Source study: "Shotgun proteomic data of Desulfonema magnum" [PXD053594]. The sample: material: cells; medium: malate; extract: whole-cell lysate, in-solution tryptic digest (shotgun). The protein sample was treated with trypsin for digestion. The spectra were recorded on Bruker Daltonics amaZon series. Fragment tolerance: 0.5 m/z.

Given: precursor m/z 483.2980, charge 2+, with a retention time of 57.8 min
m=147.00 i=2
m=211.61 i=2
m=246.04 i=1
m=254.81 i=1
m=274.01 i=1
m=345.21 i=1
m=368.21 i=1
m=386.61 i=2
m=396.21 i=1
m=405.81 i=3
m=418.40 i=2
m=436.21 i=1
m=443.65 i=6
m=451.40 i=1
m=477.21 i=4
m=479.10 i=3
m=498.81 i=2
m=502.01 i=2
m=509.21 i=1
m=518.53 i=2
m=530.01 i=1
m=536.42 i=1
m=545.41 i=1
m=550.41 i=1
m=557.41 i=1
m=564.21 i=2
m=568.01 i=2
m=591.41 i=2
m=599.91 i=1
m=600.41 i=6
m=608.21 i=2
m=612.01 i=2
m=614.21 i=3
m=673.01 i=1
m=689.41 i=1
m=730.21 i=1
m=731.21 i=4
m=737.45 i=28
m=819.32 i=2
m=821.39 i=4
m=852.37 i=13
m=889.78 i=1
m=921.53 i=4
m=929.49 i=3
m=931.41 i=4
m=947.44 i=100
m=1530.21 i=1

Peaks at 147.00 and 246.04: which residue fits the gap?
Peak-to-peak difference 99.04; matches valine (V), residue mass 99.07.

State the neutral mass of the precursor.
Neutral mass = 2 × (m/z − 1.00728) = 964.581 Da.

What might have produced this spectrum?
IDHLGIAVK (very strong, 99%)

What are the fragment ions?
147.00 y1
246.04 y2
479.10 b4
600.41 y6
737.45 y7
819.32 b8
852.37 y8

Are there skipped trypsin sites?
No missed sites.